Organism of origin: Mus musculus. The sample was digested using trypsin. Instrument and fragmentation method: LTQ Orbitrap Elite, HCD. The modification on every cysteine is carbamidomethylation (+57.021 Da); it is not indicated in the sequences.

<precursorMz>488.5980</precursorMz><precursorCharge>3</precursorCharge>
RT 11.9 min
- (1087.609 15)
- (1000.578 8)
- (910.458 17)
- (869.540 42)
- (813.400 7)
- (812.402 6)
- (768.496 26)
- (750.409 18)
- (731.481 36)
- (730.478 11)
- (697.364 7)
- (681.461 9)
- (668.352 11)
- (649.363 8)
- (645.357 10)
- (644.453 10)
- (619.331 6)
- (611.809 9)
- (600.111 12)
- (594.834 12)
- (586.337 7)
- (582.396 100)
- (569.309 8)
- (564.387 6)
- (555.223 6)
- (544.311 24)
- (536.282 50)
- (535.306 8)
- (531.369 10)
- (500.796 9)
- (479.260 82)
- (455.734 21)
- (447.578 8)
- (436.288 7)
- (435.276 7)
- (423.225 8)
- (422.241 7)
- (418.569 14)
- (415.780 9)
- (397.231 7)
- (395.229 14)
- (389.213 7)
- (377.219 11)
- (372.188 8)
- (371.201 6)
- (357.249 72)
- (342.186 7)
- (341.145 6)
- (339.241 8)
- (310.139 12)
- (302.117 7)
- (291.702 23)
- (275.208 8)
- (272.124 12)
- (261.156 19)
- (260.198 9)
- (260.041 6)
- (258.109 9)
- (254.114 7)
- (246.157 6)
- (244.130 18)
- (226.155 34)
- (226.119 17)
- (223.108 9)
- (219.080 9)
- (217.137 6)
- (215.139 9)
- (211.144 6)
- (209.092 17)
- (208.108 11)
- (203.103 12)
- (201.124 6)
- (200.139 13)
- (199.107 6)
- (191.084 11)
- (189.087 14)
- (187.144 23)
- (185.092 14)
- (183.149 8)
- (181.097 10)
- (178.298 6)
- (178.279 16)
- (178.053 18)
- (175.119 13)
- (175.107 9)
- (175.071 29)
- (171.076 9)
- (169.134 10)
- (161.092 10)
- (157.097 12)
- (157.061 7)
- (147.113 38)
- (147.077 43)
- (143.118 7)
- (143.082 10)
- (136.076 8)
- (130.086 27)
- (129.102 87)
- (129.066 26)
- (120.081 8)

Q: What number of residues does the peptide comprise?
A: Residues: 14.

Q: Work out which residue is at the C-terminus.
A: Lysine, symbol K.

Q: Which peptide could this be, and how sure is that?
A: SSTTSMTSVPKPLK
Posterior probability: 0.99
Other candidates: -

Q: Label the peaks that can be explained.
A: 129.102 (y1-H2O); 130.086 (y1-NH3); 147.077 (a2); 147.113 (y1); 157.061 (b2-H2O); 175.071 (b2); 258.109 (b3-H2O); 260.198 (y2); 291.702 (y5++); 339.241 (y3-H2O); 357.249 (y3); 435.276 (y8++); 436.288 (internal-PKPL); 500.796 (y9++); 535.306 (y10-H2O++); 544.311 (y10++); 582.396 (y5); 594.834 (y11++); 645.357 (y12++); 681.461 (y6); 768.496 (y7); 869.540 (y8); 1000.578 (y9); 1087.609 (y10)

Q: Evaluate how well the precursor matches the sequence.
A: The expected m/z is 488.5973, making the error +1.4 ppm.